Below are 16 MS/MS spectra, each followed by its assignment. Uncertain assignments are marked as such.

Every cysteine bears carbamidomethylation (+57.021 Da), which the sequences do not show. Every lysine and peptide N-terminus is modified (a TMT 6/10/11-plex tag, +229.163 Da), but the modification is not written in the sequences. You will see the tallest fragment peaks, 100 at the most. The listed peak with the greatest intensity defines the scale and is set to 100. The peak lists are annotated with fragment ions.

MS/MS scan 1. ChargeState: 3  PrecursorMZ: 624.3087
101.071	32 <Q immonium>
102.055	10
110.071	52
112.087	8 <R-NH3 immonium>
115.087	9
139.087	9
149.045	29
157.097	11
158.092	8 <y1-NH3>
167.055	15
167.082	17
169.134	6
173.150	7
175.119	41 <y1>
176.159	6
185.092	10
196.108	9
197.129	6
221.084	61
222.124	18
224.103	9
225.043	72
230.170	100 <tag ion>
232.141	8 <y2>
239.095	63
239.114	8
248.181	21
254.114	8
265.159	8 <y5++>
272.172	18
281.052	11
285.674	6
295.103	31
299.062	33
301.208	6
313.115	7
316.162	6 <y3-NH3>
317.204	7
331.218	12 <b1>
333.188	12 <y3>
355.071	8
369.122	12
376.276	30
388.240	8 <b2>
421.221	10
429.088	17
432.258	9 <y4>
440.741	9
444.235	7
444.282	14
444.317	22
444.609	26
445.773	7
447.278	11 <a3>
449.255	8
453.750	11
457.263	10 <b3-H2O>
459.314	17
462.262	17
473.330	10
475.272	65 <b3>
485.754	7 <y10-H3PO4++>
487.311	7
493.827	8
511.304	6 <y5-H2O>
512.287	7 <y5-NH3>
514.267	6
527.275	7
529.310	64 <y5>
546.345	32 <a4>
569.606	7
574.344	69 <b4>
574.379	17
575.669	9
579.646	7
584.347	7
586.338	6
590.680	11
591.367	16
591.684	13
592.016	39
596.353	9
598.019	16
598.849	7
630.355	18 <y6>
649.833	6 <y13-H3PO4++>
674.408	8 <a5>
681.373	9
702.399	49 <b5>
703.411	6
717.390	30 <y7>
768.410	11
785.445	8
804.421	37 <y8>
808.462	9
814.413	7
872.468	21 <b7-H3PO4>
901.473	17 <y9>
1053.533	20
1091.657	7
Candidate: TGSVQTS(ph)PSSTPVTGR [fairly confident]
PTMs: phosphorylation on S7
Calculated monoisotopic mass: 1869.9036 Da
Cleavages seen: 14 of 15

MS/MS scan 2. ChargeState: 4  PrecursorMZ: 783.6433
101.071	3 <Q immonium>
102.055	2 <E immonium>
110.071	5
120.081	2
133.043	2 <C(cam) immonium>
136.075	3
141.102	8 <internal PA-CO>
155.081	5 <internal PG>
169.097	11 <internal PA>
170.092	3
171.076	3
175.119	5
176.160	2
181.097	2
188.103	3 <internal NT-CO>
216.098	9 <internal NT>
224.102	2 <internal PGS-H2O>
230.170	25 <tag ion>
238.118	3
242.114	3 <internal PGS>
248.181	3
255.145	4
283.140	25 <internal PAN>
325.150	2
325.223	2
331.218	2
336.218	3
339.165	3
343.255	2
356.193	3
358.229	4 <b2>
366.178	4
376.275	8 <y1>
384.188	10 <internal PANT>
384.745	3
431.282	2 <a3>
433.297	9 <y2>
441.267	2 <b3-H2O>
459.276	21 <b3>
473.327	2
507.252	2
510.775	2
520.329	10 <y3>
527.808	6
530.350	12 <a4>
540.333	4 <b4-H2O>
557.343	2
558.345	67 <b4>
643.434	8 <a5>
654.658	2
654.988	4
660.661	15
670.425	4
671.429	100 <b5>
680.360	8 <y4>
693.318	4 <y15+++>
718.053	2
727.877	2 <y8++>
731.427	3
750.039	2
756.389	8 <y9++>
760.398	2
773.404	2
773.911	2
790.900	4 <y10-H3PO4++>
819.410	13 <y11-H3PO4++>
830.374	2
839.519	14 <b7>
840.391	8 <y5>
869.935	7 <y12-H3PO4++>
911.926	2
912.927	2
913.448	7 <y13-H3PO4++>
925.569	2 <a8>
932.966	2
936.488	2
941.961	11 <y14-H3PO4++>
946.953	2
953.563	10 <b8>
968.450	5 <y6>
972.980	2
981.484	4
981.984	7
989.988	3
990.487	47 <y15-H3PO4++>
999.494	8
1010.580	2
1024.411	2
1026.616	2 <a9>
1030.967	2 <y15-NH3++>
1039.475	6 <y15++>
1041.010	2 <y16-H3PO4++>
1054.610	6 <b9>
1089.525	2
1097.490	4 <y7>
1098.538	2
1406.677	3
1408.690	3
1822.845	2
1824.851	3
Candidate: GATVLPANTPGSTGS(ph)GKEQCCSGK [confident]
PTMs: phosphorylation on S15
Calculated monoisotopic mass: 3130.5397 Da
Cleavages seen: 16 of 23

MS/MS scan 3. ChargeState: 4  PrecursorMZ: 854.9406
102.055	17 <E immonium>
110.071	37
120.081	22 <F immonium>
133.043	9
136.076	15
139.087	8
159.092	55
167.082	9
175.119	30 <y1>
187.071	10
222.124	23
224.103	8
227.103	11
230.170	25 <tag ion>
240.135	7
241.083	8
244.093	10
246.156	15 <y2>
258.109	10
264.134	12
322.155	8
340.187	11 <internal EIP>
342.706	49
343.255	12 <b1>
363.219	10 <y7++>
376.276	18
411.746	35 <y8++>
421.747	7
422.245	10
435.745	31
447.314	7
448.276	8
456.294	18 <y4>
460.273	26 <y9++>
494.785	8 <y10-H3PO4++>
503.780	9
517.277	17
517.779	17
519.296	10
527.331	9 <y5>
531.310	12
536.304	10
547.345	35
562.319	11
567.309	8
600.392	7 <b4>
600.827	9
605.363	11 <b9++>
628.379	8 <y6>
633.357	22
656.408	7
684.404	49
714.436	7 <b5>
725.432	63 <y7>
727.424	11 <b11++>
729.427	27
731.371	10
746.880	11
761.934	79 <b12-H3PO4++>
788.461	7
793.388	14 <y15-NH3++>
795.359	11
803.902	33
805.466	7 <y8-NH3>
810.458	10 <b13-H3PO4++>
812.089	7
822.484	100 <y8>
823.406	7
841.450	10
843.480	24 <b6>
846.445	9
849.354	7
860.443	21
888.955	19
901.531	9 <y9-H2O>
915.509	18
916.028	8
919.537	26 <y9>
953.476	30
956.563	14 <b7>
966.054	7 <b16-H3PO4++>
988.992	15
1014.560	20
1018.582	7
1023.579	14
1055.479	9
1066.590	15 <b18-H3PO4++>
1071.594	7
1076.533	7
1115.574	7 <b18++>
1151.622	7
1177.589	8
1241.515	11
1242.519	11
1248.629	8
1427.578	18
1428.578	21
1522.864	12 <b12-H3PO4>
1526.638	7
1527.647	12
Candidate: LSGINEIPRPFS(ph)PPITSNTS(ph)PPPTAPLAR [fairly confident]
PTMs: phosphorylation on S12 and phosphorylation on S20
Calculated monoisotopic mass: 3415.7145 Da
Cleavages seen: 16 of 28

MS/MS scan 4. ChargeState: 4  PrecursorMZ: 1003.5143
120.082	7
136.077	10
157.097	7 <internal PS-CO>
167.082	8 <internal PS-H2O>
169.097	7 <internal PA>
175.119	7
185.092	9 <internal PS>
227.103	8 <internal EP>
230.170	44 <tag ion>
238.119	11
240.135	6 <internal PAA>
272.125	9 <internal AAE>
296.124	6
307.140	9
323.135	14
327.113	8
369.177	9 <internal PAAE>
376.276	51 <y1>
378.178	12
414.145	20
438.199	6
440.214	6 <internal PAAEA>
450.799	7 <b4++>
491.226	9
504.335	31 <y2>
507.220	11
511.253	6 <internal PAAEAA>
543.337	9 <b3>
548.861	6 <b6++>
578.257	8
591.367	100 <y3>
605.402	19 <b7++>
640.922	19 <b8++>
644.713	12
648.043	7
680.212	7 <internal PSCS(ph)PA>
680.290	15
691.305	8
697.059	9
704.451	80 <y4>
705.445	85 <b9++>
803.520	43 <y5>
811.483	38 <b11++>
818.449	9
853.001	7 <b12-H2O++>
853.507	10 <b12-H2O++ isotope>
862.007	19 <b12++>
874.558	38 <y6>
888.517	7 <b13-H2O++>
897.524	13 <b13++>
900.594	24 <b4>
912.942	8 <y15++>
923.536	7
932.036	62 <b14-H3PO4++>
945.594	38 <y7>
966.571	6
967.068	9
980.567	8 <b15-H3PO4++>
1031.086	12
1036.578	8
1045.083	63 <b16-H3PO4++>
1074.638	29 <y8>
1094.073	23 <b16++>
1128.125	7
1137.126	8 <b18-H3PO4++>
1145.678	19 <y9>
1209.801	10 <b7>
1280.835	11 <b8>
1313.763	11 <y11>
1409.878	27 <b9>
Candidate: ALEKPVLAEPDTAS(ph)PEPSCS(ph)PAAEAAVLSQK [fairly confident]
PTMs: phosphorylation on S14 and phosphorylation on S20
Calculated monoisotopic mass: 4009.9969 Da
Cleavages seen: 20 of 30

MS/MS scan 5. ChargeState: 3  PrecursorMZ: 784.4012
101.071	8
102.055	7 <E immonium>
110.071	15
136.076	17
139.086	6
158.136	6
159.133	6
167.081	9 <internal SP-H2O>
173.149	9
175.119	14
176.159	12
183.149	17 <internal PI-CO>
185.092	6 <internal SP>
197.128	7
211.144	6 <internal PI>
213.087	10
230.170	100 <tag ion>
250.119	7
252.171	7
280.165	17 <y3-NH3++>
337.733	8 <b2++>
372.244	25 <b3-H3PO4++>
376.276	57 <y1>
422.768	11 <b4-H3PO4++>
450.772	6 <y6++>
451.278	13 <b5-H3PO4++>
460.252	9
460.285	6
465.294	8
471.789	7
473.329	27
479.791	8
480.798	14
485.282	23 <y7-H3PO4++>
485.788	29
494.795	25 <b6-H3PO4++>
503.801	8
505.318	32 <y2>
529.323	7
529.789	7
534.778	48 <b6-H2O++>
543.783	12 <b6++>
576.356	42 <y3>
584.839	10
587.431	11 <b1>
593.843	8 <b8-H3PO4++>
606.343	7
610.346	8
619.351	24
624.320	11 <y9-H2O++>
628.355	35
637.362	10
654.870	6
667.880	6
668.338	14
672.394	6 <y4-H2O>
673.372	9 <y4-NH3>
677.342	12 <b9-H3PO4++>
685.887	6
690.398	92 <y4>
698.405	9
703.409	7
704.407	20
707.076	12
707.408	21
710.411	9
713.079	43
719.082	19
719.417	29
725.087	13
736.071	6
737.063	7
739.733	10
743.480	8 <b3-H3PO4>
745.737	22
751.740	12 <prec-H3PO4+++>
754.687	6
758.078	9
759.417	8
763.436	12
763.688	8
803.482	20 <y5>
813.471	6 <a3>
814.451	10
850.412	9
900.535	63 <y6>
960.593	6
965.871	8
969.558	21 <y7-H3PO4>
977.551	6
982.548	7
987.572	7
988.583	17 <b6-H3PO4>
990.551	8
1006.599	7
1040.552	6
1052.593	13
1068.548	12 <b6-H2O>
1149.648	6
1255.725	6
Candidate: KSS(ph)TGSPTS(ph)PINAEK [fairly confident]
PTMs: phosphorylation on S3 and phosphorylation on S9
Calculated monoisotopic mass: 2350.1791 Da
Cleavages seen: 9 of 14

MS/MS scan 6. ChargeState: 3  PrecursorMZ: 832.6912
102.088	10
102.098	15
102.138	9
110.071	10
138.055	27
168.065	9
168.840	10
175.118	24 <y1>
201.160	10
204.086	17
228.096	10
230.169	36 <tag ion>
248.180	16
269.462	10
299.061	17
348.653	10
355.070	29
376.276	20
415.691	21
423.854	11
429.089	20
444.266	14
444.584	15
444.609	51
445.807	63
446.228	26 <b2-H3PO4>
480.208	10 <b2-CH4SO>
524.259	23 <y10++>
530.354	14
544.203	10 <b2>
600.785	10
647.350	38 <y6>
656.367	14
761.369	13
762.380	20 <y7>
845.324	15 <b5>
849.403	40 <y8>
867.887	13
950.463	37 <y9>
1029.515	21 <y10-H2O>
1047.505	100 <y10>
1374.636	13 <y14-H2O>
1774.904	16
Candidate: M(ox)S(ph)PM(ox)GTASGSNSPTSDSASVQR [fairly confident]
PTMs: oxidation on M1, phosphorylation on S2 and oxidation on M4
Calculated monoisotopic mass: 2495.0508 Da
Cleavages seen: 8 of 21
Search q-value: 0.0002

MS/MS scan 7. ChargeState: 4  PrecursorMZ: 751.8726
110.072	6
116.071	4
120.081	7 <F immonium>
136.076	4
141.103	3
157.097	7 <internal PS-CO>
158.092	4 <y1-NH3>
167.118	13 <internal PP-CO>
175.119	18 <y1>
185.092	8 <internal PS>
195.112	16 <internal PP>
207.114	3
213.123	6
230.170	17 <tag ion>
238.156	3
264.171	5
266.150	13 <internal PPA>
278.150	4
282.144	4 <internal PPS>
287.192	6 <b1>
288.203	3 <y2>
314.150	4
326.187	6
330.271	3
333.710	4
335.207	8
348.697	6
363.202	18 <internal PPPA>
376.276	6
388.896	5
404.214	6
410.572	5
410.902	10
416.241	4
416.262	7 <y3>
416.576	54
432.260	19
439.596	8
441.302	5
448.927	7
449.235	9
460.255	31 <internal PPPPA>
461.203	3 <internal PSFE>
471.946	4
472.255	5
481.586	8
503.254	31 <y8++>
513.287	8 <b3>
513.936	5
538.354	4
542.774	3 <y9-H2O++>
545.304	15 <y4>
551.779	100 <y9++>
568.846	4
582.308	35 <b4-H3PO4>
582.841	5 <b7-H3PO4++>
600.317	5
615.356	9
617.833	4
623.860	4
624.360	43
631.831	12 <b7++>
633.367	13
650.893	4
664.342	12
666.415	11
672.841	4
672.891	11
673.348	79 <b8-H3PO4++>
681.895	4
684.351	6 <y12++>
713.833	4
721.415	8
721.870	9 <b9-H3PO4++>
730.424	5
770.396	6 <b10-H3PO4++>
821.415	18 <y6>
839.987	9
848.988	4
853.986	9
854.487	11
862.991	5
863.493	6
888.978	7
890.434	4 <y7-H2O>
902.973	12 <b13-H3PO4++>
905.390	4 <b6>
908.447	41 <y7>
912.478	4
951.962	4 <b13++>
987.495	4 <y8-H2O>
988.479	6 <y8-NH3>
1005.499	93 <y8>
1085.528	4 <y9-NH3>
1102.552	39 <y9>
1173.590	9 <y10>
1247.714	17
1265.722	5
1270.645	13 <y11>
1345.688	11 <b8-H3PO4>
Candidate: GPES(ph)PQKT(ph)PPPPAPPSFEEQLR [confident]
PTMs: phosphorylation on S4 and phosphorylation on T8
Calculated monoisotopic mass: 3003.4550 Da
Cleavages seen: 15 of 21
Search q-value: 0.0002

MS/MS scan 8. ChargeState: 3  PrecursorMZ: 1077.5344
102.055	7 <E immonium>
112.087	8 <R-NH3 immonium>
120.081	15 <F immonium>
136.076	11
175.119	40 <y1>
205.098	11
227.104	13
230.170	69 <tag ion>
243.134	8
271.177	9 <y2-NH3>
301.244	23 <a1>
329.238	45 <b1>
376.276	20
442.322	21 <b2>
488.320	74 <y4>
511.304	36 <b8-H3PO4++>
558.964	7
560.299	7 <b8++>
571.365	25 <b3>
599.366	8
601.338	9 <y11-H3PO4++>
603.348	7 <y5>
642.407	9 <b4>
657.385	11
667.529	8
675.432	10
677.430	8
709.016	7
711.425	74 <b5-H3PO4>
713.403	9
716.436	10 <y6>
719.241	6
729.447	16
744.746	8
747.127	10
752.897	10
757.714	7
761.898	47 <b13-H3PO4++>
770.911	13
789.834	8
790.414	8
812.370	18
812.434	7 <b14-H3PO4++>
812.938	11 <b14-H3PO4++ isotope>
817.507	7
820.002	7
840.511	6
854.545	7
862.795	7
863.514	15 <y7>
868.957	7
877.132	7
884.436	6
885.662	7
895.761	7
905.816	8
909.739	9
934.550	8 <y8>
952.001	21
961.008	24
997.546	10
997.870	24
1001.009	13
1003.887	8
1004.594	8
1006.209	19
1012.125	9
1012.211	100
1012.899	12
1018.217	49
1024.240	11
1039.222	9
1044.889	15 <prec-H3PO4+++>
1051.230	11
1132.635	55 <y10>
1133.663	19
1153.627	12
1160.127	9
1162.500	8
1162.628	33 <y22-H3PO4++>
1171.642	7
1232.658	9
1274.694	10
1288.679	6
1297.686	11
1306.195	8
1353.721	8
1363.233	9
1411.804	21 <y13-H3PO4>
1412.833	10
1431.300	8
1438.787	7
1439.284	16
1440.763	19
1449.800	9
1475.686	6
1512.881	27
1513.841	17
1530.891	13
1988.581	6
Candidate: VLEAS(ph)PGRPASMDTPLS(ph)PTAFIDSILR [fairly confident]
PTMs: phosphorylation on S5 and phosphorylation on S17
Calculated monoisotopic mass: 3229.5698 Da
Cleavages seen: 12 of 26

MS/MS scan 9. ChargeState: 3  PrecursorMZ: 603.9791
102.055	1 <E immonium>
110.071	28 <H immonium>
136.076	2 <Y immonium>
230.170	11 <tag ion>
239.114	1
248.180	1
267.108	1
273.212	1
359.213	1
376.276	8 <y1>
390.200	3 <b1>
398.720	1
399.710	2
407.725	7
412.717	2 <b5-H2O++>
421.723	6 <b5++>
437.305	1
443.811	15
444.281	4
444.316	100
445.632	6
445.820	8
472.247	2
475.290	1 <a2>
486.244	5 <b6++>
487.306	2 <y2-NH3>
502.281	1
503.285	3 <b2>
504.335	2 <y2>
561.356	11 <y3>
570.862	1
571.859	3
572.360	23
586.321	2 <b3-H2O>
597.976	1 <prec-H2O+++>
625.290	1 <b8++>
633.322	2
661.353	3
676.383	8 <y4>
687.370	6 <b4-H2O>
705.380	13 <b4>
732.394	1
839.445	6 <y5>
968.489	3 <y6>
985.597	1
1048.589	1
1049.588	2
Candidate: CLTTHEYDGQK [confident]
PTMs: only the fixed ones
Calculated monoisotopic mass: 1808.9133 Da
Cleavages seen: 9 of 10
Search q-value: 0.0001

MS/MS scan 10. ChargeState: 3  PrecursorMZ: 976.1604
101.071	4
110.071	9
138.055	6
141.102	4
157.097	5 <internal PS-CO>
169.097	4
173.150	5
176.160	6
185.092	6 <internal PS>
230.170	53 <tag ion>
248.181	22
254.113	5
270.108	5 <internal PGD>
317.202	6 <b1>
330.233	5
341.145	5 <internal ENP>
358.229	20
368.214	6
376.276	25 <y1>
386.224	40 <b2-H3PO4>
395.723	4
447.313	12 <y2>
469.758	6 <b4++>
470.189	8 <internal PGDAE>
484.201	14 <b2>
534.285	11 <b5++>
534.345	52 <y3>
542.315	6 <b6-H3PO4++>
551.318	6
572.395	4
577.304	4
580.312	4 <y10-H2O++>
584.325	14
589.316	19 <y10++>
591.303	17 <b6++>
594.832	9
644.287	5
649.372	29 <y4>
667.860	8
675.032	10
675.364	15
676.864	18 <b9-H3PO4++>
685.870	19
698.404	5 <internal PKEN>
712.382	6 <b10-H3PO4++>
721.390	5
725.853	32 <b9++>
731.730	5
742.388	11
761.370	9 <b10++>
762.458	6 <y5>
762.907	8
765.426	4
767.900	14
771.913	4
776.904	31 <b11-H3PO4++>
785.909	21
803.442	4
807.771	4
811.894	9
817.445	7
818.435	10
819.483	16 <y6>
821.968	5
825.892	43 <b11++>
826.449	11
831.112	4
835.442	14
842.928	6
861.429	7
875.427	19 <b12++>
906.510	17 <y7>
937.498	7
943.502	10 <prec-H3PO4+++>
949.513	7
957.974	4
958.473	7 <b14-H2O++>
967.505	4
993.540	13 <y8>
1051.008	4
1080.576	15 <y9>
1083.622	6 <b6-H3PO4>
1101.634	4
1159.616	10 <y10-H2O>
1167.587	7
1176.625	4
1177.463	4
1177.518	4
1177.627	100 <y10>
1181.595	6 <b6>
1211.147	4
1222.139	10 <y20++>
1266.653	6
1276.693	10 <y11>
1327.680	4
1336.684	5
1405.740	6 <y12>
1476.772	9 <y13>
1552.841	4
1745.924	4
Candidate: SS(ph)PKENPGDAEVPSSSGIDSAK [fairly confident]
PTMs: phosphorylation on S2
Calculated monoisotopic mass: 2925.4577 Da
Cleavages seen: 18 of 21
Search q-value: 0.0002

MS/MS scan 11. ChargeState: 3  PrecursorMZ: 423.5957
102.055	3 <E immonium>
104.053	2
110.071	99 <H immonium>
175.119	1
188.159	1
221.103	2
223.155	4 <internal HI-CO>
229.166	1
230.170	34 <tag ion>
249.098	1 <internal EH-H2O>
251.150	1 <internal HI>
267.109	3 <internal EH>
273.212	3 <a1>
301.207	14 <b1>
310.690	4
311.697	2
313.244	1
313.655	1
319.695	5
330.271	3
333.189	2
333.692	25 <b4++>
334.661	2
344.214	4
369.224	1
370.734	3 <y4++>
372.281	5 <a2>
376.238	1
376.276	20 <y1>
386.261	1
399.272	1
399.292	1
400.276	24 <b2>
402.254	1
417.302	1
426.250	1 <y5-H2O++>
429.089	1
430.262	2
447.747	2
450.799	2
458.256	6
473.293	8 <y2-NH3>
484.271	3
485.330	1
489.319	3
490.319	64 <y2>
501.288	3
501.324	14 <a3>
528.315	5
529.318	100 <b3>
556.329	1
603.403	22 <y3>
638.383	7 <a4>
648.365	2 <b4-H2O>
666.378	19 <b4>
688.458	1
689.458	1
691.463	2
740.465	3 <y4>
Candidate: AVEHINK [confident]
PTMs: only the fixed ones
Calculated monoisotopic mass: 1267.7654 Da
Cleavages seen: 6 of 6
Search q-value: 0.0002

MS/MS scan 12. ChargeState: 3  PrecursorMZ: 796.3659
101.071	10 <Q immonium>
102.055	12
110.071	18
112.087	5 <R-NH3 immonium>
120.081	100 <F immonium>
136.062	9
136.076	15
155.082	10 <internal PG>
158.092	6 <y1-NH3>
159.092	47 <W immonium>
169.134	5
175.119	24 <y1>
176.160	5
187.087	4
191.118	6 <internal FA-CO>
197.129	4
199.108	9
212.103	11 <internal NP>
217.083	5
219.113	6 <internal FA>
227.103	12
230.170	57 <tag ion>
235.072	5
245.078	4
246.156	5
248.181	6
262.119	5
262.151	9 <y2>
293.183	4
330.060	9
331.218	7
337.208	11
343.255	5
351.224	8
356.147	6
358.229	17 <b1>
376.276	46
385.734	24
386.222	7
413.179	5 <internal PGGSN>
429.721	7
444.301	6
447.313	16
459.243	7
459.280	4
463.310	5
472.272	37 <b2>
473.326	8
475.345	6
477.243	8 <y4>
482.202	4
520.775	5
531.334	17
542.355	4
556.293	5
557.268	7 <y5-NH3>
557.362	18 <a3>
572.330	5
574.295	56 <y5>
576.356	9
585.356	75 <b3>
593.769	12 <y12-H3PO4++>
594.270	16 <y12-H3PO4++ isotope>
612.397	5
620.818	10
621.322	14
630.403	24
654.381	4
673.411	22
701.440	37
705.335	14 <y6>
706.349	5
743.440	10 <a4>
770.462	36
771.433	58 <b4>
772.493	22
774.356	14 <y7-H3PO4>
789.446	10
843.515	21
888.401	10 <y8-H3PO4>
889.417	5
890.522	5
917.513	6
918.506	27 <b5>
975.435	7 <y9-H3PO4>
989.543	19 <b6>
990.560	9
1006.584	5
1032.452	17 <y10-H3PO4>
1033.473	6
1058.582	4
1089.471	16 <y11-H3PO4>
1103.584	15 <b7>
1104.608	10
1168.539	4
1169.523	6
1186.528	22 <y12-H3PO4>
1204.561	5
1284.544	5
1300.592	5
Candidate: QNLWFANPGGSNS(ph)MPSQSR [confident]
PTMs: phosphorylation on S13
Calculated monoisotopic mass: 2386.0728 Da
Cleavages seen: 12 of 18

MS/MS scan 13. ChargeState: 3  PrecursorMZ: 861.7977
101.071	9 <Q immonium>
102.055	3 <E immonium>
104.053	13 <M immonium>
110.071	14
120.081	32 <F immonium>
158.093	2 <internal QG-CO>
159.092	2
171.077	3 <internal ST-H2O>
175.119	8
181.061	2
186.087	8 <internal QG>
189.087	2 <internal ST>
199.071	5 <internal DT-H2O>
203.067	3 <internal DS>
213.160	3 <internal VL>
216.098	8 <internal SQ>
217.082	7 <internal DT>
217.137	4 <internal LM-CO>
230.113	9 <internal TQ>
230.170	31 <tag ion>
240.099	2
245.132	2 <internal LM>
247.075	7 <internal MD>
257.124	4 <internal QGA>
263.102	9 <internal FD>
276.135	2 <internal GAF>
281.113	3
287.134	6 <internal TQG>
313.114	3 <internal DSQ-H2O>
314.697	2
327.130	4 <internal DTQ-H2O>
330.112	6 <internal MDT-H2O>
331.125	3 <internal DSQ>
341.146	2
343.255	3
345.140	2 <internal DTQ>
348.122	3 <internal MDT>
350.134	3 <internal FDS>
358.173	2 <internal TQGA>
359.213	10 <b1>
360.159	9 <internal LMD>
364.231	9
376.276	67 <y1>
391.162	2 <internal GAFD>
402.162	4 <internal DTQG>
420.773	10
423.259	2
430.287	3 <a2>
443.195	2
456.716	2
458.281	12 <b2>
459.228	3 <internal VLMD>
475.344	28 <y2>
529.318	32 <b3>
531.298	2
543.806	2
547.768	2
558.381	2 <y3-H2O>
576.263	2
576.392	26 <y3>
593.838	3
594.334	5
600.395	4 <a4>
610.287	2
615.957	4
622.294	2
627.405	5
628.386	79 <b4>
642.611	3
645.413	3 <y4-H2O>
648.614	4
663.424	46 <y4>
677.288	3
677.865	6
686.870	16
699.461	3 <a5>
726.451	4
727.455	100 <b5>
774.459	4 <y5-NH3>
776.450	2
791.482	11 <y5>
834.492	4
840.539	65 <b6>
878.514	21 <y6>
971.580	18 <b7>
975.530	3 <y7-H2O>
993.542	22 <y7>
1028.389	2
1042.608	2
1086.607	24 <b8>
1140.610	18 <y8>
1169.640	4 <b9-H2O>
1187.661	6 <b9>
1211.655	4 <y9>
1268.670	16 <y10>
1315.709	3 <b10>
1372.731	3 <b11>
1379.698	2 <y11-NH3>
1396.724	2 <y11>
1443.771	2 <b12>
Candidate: EVAVVLMDTQGAFDSQSTVK [confident]
PTMs: only the fixed ones
Calculated monoisotopic mass: 2582.3667 Da
Cleavages seen: 19 of 19
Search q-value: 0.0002

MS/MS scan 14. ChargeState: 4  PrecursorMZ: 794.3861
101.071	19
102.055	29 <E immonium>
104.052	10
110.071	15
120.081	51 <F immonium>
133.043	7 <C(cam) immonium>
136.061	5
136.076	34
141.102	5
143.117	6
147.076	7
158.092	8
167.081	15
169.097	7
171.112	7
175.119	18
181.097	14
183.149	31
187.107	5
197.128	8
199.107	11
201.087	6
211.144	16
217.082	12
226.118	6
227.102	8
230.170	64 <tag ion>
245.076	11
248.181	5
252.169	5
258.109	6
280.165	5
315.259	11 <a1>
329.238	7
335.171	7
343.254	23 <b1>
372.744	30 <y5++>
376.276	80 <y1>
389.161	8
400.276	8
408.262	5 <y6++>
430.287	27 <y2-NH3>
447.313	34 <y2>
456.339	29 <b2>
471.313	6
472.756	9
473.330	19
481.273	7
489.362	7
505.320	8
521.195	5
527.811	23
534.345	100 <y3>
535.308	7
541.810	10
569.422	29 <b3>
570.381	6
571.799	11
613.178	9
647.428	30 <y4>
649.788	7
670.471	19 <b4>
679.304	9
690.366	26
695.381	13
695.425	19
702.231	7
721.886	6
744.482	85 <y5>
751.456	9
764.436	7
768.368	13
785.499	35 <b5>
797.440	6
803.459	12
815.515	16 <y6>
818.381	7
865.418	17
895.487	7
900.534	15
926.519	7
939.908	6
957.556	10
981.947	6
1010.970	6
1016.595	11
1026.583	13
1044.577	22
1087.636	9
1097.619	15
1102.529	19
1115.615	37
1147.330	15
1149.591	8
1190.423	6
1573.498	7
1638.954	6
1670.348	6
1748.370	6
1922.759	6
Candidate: LILTDNGS(ph)APTFCSDDEDVAPLSAK [leaning]; or LILTDNGSAPT(ph)FCSDDEDVAPLSAK [doubtful]; or LILTDNGSAPTFCS(ph)DDEDVAPLSAK [doubtful]

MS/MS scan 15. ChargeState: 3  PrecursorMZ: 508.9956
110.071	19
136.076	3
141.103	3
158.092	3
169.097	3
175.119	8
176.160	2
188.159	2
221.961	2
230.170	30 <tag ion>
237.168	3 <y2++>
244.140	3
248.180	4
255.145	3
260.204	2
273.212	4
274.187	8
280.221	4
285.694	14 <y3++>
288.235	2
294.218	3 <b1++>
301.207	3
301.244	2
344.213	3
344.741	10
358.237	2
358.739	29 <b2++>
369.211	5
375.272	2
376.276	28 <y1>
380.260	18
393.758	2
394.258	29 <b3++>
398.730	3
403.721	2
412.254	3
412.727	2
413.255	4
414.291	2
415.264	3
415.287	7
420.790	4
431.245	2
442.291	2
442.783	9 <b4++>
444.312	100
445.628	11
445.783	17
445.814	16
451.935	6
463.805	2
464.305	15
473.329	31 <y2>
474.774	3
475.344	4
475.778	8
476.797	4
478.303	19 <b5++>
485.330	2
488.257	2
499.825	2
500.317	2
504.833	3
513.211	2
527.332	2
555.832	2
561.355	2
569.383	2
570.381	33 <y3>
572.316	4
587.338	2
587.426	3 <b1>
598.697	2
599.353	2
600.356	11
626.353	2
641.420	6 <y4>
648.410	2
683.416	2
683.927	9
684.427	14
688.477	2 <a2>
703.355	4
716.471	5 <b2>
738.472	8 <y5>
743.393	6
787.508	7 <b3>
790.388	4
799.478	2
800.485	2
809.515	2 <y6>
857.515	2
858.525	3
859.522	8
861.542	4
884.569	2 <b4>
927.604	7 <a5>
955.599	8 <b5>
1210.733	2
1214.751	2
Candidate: KEAPAPPK [confident]
PTMs: only the fixed ones
Calculated monoisotopic mass: 1523.9644 Da
Cleavages seen: 7 of 7
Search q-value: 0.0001

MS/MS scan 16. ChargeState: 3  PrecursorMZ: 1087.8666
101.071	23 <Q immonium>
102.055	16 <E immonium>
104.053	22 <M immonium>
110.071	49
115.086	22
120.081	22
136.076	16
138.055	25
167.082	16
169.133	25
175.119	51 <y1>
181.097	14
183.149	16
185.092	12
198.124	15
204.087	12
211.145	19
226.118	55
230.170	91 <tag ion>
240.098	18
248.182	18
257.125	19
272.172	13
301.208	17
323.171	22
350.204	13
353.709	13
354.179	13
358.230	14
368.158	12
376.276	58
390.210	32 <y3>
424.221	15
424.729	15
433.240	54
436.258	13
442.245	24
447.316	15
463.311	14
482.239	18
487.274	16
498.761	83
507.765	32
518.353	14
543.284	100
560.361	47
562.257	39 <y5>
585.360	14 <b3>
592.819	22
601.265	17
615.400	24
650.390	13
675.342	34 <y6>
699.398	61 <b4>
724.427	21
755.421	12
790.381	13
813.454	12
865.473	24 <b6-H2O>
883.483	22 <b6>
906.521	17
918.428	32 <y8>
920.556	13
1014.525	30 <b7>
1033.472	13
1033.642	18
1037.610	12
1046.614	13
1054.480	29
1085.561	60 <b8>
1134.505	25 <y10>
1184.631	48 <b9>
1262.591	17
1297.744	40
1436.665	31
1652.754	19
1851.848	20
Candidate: LNQNPSMAVLIAQSESSQTDQDLGDNTR [confident]
PTMs: only the fixed ones
Calculated monoisotopic mass: 3260.5782 Da
Cleavages seen: 12 of 27
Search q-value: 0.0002

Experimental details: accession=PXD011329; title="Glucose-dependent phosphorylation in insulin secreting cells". Derived from Rattus norvegicus. Proteolysis was carried out with trypsin. Acquisition instrument: LTQ Orbitrap Elite.